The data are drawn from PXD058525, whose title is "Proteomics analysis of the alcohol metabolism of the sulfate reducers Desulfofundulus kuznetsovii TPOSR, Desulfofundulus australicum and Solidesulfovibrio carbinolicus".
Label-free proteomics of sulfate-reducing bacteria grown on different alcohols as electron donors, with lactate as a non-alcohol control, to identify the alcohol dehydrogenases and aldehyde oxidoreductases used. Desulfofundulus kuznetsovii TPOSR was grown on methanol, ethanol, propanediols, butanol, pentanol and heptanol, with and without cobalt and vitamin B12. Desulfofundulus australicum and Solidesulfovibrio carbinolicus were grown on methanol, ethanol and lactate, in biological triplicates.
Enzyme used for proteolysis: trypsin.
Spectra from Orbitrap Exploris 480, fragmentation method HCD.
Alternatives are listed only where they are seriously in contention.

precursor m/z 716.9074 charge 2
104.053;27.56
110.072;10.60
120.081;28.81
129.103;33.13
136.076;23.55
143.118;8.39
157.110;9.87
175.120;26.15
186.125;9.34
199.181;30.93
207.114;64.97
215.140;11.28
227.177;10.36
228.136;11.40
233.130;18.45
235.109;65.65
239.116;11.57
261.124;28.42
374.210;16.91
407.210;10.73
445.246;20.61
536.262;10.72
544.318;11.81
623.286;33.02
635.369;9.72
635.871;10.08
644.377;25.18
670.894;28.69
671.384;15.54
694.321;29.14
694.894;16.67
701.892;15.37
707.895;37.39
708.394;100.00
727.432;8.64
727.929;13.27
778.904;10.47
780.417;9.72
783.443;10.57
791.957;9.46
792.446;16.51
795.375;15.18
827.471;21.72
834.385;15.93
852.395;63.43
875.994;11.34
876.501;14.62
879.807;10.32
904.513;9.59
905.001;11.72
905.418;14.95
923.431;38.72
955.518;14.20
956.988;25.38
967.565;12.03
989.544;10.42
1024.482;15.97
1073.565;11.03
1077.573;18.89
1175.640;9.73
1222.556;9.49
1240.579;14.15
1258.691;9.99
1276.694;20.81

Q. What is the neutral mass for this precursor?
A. Subtract 1.00728 from the m/z and multiply the result by 2: 1431.800 Da.

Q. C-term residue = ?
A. It is arginine (R).

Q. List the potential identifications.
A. RTVSPLEALFGSR [99%]

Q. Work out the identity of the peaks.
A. 708.39 [prec-NH3^2], 707.90 [prec-H2O^2], 120.08 [Imm-F], 175.12 [y1], 1276.69 [y12], 671.38 [PLEALF internal], 967.57 [b9], 783.44 [b7], 989.54 [y9], 1258.69 [b12], 157.11 [y1-H2O], 1175.64 [y11]
Another precursor seems to contribute: SFMPYLAVNTTAGTASEMTR, charge 3, m/z 716.68; its peaks: 235.11 [b2], 407.21 [y3], 623.29 [y5], 694.32 [y6], 795.38 [y7], 852.40 [y8], 923.43 [y9], 1024.48 [y10]